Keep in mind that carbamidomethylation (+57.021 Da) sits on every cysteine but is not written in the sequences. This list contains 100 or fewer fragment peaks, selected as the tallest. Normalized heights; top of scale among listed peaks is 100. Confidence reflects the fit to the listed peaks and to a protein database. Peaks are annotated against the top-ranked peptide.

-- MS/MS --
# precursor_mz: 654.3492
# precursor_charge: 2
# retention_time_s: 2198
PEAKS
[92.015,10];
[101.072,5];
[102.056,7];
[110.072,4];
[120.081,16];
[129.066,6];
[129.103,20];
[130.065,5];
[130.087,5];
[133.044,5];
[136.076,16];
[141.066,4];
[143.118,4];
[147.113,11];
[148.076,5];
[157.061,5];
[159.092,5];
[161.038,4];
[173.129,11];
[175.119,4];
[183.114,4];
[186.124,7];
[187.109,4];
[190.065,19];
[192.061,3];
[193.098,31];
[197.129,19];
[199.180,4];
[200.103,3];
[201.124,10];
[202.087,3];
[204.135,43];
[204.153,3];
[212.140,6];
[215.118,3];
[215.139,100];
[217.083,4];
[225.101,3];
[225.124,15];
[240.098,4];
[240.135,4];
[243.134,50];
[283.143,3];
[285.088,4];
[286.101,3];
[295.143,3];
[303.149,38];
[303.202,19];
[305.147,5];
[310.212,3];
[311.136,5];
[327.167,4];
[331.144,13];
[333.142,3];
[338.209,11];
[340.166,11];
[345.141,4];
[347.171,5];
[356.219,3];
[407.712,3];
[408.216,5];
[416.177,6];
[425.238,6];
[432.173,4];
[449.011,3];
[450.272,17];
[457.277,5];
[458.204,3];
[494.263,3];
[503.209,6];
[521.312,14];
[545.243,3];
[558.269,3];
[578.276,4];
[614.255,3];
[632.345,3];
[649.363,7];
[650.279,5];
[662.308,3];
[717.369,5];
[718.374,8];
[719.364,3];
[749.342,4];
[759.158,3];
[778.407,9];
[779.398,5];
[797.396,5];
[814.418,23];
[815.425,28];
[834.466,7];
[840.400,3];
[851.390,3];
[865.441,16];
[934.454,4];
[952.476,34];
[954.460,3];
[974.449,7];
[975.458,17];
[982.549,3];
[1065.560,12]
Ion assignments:
101.07 → imm(Q)
102.06 → a1
120.08 → imm(F)
129.10 → y1-H2O
130.09 → y1-NH3
147.11 → y1
173.13 → int LS-CO
183.11 → int LS-H2O
186.12 → y2-H2O
187.11 → y2-NH3
200.10 → int QA
201.12 → int LS
204.14 → y2
215.14 → a2
217.08 → int SE
225.12 → b2-H2O
243.13 → b2
303.20 → y3
338.21 → b3-H2O
345.14 → int SEQ
347.17 → int QAF
356.22 → b3
416.18 → int SEQA
425.24 → b4-H2O
432.17 → int SSEQ
450.27 → y4
521.31 → y5
632.35 → y6-NH3
649.36 → y6
778.41 → y7
865.44 → y8
934.45 → y9-H2O
952.48 → y9
1065.56 → y10
Best match: ELLSSEQAFVGK
Match confidence: 99%
Next best: none
PTMs: none
Monoisotopic mass: 1306.6769 Da
Backbone bonds with an ion: 10 of 11
Observed mass: 1306.684 Da
Residues the ladder does not order: E1-L2

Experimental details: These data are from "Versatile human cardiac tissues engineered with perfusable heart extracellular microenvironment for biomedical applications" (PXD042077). Sample species: Sus scrofa domesticus. Sample details: material: decellularized heart extracellular matrix hydrogel. Proteins were subjected to digestion with trypsin. Instrument used: Q Exactive HF. Fragmentation used: HCD.